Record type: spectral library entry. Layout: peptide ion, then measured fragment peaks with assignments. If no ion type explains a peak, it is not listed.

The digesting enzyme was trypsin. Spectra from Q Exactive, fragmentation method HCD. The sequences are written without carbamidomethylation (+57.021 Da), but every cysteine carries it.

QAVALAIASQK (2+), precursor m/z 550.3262
84.045[14] = immonium Q-NH3
84.081[13] = immonium K-NH3
86.097[100] = immonium L/I
101.071[18] = a1
129.102[23] = y1-H2O
147.112[22] = y1
172.107[21] = a2
182.092[28] = b2-H2O
200.102[34] = b2
282.143[46] = b3-NH3
299.170[21] = b3
353.180[43] = b4-NH3
362.202[21] = y3
433.237[26] = y4
466.262[13] = b5-NH3
541.319[83] = p-H2O²⁺
546.323[27] = y5
617.359[59] = y6
730.445[33] = y7
801.478[46] = y8
900.546[31] = y9
Est. probability: 0.99

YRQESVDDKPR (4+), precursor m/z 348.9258
102.055[100] = immonium E
136.075[99] = immonium Y
158.092[17] = y1-NH3
175.118[92] = y1
258.149[42] = y4²⁺
272.170[75] = y2
400.266[20] = y3
630.317[33] = y5
Est. probability: 0.99

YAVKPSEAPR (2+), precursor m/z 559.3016
84.081[15] = immonium K-NH3
136.075[11] = immonium Y
175.118[6] = y1
207.112[11] = a2
228.169[20] = VK internal
235.107[37] = b2
255.144[5] = y2-NH3
272.170[4] = y2
328.672[5] = y6²⁺
334.175[7] = b3
343.205[7] = y3
392.717[19] = y7²⁺
396.260[4] = AVKP internal
442.251[7] = y8²⁺
477.768[6] = y9²⁺
550.300[5] = p-H2O²⁺
656.333[100] = y6
784.428[16] = y7
883.496[7] = y8
Est. probability: 0.99